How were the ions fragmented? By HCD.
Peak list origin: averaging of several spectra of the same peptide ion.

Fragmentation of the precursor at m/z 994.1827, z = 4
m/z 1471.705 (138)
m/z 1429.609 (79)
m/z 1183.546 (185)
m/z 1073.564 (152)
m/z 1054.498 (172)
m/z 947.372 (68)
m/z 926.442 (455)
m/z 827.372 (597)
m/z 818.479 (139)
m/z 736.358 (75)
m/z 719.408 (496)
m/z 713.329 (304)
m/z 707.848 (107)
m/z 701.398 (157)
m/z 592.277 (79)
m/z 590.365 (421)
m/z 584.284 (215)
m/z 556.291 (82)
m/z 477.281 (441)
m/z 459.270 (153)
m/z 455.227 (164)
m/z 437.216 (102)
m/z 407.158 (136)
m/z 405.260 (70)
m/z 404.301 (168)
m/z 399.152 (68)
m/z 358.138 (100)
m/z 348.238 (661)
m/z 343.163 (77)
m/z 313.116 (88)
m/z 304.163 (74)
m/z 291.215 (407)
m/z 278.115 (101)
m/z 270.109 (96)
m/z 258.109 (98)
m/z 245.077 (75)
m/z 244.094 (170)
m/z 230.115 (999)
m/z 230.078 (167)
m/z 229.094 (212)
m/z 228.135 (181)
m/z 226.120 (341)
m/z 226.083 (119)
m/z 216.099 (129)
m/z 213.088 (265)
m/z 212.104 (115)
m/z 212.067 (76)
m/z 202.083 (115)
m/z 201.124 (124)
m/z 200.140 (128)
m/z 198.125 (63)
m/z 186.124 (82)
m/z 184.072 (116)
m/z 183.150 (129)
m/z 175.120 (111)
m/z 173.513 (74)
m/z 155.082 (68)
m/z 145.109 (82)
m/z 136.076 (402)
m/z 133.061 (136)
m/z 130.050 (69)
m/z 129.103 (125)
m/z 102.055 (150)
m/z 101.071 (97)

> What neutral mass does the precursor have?
3972.702 Da, which is the difference m/z − 1.00728 multiplied by 4.

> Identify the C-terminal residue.
The residue is lysine (K).

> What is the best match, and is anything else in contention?
(+144.10)-EYFENVQEMDVNNEENYIGPDEGS(+79.97)EVELEGK(+144.10) (prob. 99%)

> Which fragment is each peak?
230.115 -> int. QE-28; 348.238 -> y2; 827.372 -> b5; 719.408 -> y5; 926.442 -> b6; 477.281 -> y3; 590.365 -> y4; 291.215 -> y1; 136.076 -> imm(Y); 713.329 -> b4; 213.088 -> int. PD; 584.284 -> b3; 229.094 -> int. NN; 1183.546 -> b8; 228.135 -> int. VQ; 1054.498 -> b7; 244.094 -> int. EN; 701.398 -> y5-18; 459.270 -> y3-18; 1073.564 -> y9-98; 102.055 -> imm(E); 818.479 -> y6; 1471.705 -> y13-98; 407.158 -> int. ENY; 216.099 -> int. EN-28; 200.140 -> int. VQ-28; 226.083 -> int. EN-18; 707.848 -> y12-98^2; 437.216 -> b2; 278.115 -> int. NY; 358.138 -> int. NNE; 258.109 -> int. QE; 101.071 -> imm(Q); 270.109 -> int. GPD; 556.291 -> a3; 145.109 -> intact tag; 1429.609 -> b10; 343.163 -> int. ENV; 245.077 -> int. DE; 736.358 -> y13-98^2; 155.082 -> int. GP; 399.152 -> int. GPDE

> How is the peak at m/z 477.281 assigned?
m/z 477.281 is identified as y3, representing the last 3 residues (EGK), charge 1+.